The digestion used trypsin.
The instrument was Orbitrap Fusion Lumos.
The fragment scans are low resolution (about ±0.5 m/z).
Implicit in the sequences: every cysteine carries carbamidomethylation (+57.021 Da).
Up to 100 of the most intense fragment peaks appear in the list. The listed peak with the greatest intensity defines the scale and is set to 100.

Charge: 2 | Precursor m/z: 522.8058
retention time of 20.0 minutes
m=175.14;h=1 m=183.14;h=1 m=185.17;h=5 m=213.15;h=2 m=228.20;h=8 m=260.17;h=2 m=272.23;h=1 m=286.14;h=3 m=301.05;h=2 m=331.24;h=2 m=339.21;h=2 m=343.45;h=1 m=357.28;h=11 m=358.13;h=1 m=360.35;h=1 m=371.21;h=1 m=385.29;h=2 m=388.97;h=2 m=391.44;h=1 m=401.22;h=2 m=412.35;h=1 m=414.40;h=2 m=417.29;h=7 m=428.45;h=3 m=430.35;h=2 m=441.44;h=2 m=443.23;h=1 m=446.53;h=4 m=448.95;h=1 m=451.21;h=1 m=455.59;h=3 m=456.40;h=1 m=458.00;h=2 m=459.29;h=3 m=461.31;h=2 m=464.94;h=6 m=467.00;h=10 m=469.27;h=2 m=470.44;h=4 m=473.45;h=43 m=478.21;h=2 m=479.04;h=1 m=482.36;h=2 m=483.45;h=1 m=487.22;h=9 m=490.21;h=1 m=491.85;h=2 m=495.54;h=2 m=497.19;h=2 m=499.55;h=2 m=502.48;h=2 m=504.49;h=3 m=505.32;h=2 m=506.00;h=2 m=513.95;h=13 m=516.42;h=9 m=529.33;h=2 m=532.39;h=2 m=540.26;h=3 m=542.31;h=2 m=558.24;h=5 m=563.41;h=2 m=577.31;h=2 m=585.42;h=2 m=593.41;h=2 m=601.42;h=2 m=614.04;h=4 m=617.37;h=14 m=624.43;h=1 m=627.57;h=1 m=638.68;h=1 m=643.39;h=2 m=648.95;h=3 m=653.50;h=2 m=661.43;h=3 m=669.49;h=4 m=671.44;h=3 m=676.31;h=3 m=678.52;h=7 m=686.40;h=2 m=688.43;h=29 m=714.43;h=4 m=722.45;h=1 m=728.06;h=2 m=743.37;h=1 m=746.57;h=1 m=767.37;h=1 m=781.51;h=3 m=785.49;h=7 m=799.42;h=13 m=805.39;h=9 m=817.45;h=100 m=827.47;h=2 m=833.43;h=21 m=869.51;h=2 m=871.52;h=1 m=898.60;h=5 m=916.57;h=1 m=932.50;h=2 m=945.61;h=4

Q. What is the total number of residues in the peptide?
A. Length: 11 residues.

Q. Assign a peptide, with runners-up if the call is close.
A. VKEATGGAAIK - confident

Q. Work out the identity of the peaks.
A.
mz,ion
817.45,y9+
473.45,y10++
688.43,y8+
617.37,y7+
513.95,p-H2O++
799.42,y9-H2O+
357.28,b3+
516.42,y6+
228.20,b2+
785.49,b9+
898.60,b10+
945.61,y10+
714.43,b8+
428.45,b4+
459.29,y5+
671.44,y8-NH3+
331.24,y3+
643.39,b7+
686.40,a8+
358.13,b3+ isotope

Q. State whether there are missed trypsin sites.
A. 1, after K2.

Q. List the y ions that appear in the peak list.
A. y3, y5, y6, y7, y8, y9 and y10.

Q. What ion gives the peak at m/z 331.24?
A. The signal at m/z 331.24 is annotated y3+: the last 3 residues (AIK), charge 1+.

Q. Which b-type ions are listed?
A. b2, b3, b4, b7, b8, b9 and b10.